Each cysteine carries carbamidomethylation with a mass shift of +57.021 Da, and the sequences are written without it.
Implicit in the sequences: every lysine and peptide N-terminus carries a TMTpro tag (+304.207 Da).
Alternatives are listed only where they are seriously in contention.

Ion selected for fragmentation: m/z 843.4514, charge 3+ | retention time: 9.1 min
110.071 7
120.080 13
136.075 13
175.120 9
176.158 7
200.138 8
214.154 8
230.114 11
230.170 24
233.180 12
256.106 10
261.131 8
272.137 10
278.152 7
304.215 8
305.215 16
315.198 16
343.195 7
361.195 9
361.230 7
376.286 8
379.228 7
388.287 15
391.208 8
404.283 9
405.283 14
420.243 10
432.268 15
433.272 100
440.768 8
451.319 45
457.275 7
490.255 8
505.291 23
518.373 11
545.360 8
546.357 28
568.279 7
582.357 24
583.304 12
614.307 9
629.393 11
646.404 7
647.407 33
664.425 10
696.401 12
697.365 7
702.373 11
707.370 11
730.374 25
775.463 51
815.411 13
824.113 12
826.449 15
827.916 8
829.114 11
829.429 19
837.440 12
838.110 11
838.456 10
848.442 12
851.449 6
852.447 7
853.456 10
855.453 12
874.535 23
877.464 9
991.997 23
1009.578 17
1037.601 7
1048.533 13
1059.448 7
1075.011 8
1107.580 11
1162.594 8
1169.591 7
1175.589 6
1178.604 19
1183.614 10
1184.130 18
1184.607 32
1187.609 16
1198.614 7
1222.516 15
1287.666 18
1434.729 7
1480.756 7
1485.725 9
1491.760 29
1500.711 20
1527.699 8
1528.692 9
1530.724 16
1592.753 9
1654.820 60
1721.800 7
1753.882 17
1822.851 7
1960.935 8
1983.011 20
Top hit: QITQVYGFYDECLRK - 99%
Mods: only the fixed ones
Formula: C102[13C]14H180N24[15N]4O32S
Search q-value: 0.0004
Neutral mass: 2527.332 Da
Stretches of unproven order: Y9-D10, C12-L13
Peaks accounted for: 433.27 b(1), 1654.82 y(10), 775.46 b(4), 451.32 y(1), 647.41 b(3), 1491.76 y(9), 546.36 b(2), 505.29 y(5) 2+, 874.54 b(5), 992.00 y(13) 2+, 1983.01 y(13), 1287.67 y(7), 1753.88 y(11), 1009.58 y(5), 305.22 whole tag, 405.28 a(1), 136.08 Y immonium, 120.08 F immonium, 1048.53 y(14) 2+, 837.44 precursor-H2O 3+, 1107.58 y(6)-NH3, 230.11 int TQ, 629.39 b(3)-H2O, 877.46 y(11) 2+, 440.77 y(4) 2+, 827.92 y(10) 2+, 304.22 y(2) 2+, 343.20 int ITQ, 1434.73 y(8), 1037.60 b(6)

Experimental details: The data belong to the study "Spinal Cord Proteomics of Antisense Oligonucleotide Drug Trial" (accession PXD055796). Sampled organism(s): Homo sapiens. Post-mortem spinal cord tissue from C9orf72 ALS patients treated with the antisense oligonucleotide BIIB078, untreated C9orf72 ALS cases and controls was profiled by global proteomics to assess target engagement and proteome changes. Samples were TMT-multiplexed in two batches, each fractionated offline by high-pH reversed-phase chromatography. Recorded for this sample: run type: fraction series; material: spinal cord tissue; extract: high-pH reversed-phase peptide fraction; fraction: 05. The peptides come from proteins digested with trypsin. Data were collected with HCD fragmentation on Orbitrap Astral.